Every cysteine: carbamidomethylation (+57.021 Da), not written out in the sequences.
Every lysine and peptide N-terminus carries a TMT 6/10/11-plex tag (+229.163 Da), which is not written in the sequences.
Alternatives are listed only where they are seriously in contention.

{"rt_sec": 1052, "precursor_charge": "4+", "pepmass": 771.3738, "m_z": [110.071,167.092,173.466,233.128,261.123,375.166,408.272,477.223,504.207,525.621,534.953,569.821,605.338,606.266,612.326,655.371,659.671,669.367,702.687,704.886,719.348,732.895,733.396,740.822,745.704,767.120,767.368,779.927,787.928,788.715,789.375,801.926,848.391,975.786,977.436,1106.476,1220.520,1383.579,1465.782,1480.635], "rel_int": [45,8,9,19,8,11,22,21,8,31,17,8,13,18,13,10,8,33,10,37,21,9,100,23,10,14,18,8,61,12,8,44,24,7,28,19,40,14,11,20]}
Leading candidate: LKDYCAQAGHPYNEEELEACAR (99%)
Modified residues: only the fixed ones
Elemental formula: C126[13C]8H206N34[15N]2O43S2
Monoisotopic mass: 3081.4690 Da
Matched intensity: 81%
Backbone bonds with an ion: 15 of 21
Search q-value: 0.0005
Protein: L-lactate dehydrogenase (CTHT_0055530, G0SC13)
Location: 199-220
Observed mass: 3081.466 Da
Residues whose order the peaks leave open: L1-D3, Y4-C5, A19-R22
Peak assignments:
mz,ion
110.071,immonium H
233.128,internal PY-CO
261.123,internal PY
375.166,internal PYN
408.272,b3(2+)
477.223,y4
504.207,internal PYNE
534.953,b10(3+)
569.821,b5(2+)
605.338,b6(2+)
606.266,y5
659.671,b13(3+)
669.367,b7(2+)
702.687,b14(3+)
704.886,b8(2+)
719.348,y6
733.396,b9(2+)
740.822,y12(2+)
745.704,b15(3+)
767.120,prec-NH3(4+)
767.368,prec-NH3(4+) iso1
788.715,b16(3+)
801.926,b10(2+)
848.391,y7
977.436,y8
1106.476,y9
1220.520,y10
1383.579,y11
1465.782,b9
1480.635,y12

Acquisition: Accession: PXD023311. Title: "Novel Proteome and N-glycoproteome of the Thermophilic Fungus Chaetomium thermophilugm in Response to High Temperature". Organism of origin: Thermochaetoides thermophila. Conditions of this sample: strain: CGMCC 3.17990; material: mycelium; medium: CCM medium; time: 3 days growth; temperature: 30, 50 and 55 °C mixed in one TMT set; fraction: 16. Protein cleavage by trypsin. Mass spectrometer Q Exactive Plus, fragmentation HCD.